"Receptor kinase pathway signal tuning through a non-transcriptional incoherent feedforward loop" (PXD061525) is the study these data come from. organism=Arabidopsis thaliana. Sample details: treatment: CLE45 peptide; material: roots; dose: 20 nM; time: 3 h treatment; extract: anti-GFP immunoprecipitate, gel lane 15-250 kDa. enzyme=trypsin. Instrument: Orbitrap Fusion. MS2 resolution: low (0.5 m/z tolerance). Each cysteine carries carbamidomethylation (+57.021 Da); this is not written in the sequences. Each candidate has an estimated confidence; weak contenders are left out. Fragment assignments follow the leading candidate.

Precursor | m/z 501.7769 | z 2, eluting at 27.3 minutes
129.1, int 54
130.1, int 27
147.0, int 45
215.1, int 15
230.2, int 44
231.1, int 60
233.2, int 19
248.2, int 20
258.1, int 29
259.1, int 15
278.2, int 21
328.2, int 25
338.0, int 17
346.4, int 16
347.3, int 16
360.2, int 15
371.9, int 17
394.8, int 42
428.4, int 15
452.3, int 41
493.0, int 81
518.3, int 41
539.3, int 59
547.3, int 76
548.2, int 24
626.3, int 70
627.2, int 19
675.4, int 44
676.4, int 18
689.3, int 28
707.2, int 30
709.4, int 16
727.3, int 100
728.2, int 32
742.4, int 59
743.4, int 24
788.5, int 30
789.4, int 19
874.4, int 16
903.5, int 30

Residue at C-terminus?
Lysine [K].

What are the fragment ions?
y3 +AEK at 347.3, y5 +AE at 547.3, y6 +K at 675.4, y7 +L at 788.5, y7++ at 394.8, y8 +D at 903.5, y8++ at 452.3, b2 +VD at 215.1, b3 +L at 328.2, b7 at 727.3, y1-H2O at 129.1, y2-H2O at 258.1, b7-H2O at 709.4, precursor-H2O++ at 493.0, y5 M+1 at 548.2, y6 M+1 at 676.4, b7 M+1 at 728.2, y7 M+1 at 789.4

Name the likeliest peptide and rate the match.
VDLKAEAEK (confidence 99%)

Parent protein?
Small ribosomal subunit protein RACK1z (RACK1A, O24456), residues 274 to 282; number of other genes with the same peptide: 1.

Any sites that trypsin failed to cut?
1; cleavage was missed after K4.